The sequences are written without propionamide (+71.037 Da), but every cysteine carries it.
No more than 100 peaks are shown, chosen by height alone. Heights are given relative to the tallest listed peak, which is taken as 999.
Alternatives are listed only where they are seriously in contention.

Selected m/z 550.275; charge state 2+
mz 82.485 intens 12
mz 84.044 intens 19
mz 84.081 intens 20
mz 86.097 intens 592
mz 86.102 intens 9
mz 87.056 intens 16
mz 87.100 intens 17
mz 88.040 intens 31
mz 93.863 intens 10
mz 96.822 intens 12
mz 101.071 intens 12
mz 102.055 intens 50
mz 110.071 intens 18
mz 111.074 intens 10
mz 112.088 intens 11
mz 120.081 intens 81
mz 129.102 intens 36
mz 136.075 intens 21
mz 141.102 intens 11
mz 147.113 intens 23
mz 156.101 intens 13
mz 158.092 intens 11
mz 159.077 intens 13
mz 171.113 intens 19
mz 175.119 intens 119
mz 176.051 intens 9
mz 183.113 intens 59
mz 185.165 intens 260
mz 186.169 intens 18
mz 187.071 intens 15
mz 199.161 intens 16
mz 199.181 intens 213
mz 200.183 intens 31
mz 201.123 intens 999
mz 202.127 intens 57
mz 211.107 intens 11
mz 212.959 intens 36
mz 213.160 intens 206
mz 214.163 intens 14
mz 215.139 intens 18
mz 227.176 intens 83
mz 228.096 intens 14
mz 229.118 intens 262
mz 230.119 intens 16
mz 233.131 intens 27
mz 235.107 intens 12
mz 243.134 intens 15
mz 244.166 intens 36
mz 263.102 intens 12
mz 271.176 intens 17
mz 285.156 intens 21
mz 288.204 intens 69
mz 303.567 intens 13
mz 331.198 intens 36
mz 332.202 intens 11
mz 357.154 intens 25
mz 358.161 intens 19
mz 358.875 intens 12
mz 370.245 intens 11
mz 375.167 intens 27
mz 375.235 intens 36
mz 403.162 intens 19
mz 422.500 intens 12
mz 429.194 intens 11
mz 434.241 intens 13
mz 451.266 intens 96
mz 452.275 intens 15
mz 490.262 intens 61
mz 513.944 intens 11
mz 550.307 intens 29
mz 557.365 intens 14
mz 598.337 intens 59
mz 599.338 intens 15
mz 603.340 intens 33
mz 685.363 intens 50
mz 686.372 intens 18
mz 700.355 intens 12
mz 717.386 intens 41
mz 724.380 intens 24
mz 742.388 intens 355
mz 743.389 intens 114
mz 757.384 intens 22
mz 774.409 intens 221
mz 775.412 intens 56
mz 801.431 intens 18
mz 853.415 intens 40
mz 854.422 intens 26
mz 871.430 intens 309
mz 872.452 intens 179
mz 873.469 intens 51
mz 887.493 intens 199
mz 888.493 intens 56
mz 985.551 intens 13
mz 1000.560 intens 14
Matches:
1) DLEGSFYLR, high
Modified residues: none
Formula: C50H74N12O16
Theoretical neutral mass: 1098.5346 Da
Matched intensity: 58%
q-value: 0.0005
Protein's organism: Bos taurus
Precursor neutral mass: 1098.535 Da
Order taken from the database: D1-L2
Matched peaks: immonium E-H2O 84.04; immonium L/I 86.10; immonium L/I 13C 87.10; a1 88.04; immonium E 102.06; immonium R-NH3 112.09; immonium F 120.08; immonium Y 136.08; y1-NH3 158.09; int(EG-CO) 159.08; y1 175.12; int(EG) 187.07; a2 201.12; a2 13C 202.13; b2-H2O 211.11; int(LE-CO) 215.14; b2 229.12; b2 13C 230.12; int(SF) 235.11; int(LE) 243.13; y2-NH3 271.18; y2 288.20; y3-NH3 434.24; y3 451.27; y4 598.34; y4 13C 599.34; y5 685.36; y5 13C 686.37; y6-H2O 724.38; y6 742.39; y6 13C 743.39; y7-H2O 853.42; y7-H2O 13C 854.42; y7 871.43
Apparently also in the isolation window: VLIGNIDLSR (2+, m/z 550.33): b2 213.16; y3 375.24; y4 490.26; y6 717.39; y7 774.41; y8 887.49

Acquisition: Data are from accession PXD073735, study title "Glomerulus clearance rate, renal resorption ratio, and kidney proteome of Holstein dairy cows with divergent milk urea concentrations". Source species: Bos taurus. Conditions of this sample: strain: German Holstein; material: kidney cortex and medulla; medium: total mixed ration, 15% crude protein. The protein sample was treated with trypsin for digestion. Acquisition instrument: Q Exactive HF.